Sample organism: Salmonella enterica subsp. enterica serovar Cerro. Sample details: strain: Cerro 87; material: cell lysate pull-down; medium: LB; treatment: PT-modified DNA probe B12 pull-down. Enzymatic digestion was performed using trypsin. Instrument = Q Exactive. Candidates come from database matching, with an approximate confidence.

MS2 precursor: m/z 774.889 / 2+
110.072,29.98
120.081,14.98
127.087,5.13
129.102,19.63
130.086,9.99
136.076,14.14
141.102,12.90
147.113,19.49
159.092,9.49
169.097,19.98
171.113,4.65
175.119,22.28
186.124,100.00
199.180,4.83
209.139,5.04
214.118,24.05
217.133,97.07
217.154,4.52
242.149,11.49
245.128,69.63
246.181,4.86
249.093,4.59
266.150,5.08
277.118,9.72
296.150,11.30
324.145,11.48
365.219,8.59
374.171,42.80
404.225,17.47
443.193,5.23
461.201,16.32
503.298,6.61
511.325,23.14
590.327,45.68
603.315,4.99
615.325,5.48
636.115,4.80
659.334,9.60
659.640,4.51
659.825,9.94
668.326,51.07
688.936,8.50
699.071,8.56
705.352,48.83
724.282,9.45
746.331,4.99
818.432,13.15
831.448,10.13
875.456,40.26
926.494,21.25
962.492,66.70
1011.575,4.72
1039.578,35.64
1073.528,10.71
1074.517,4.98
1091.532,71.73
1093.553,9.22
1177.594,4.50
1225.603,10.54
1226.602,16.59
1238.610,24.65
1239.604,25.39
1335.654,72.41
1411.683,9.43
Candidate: NVPFESGIDSVGTAR
Match confidence: very high
Competing matches: none
Molecular formula: C66H105N19O24
Intensity explained: 69%
Bond coverage: 11 of 14
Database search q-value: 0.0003
Neutral mass: 1547.763 Da
Residues whose order the peaks leave open: N1-V2, G12-A14
Identified fragments:
- 175.119: y1
- 404.225: y4
- 503.298: y5
- 590.327: y6
- 705.352: y7
- 818.432: y8
- 875.456: y9
- 962.492: y10
- 1091.532: y11
- 1238.610: y12
- 1335.654: y13
- 668.326: y13++
- 214.118: b2
- 1073.528: y11-H2O
- 1074.517: y11-NH3
- 659.334: y13-H2O++
- 659.825: y13-NH3++
- 186.124: a2
- 171.113: int GI
- 217.133: int PF-CO
- 245.128: int PF
- 277.118: int FE
- 374.171: int PFE
- 461.201: int PFES
- 120.081: immonium F
- 1239.604: y12 isotope